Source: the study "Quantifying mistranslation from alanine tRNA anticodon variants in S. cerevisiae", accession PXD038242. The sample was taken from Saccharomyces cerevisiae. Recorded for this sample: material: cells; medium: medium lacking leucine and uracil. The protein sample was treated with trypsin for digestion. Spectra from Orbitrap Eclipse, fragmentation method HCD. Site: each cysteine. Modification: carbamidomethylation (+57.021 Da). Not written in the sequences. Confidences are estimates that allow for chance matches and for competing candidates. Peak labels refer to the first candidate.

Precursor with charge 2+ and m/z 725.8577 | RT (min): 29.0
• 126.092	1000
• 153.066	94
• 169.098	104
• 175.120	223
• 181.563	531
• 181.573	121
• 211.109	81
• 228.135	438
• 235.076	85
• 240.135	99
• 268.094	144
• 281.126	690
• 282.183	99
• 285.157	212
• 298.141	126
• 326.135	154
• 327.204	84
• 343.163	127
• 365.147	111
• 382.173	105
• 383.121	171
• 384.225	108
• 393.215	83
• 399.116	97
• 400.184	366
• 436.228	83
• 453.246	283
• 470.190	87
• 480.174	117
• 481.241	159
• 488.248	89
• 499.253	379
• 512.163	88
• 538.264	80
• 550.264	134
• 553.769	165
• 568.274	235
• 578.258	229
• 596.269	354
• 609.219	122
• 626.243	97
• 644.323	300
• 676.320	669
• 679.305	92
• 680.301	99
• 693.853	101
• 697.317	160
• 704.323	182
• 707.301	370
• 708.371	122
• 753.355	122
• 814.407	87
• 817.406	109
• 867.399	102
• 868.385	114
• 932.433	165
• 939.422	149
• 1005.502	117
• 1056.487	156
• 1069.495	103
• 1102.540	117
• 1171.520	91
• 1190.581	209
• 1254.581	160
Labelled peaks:
y1 +R	175.12
y4 +YAE	538.26
y5 +K[Acetyl]	708.37
y8 +DM[Oxidation]V	1069.50
y10 +GQ	1254.58
y11 2+ +P	676.32
y8-CH4SO	1005.50
y10-CH4SO	1190.58
y11-CH4SO 2+	644.32
precursor-CH4SO 2+	693.85
Imm-K(ac)-NH3	126.09
Peptide matches:
* VPGQDM[Oxidation]VK[Acetyl]YAER (highly likely, 90%)
Mods: oxidation on M6 and acetylation on K8
Elemental formula: C62H99N17O21S
Theoretical neutral mass: 1449.6922 Da
Precursor error: +5.9 ppm
Intensity explained: 26%
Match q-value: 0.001
Species: Saccharomyces cerevisiae
Neutral mass: 1449.701 Da
Stretches of unproven order: G3-Q4, D5-V7, Y9-E11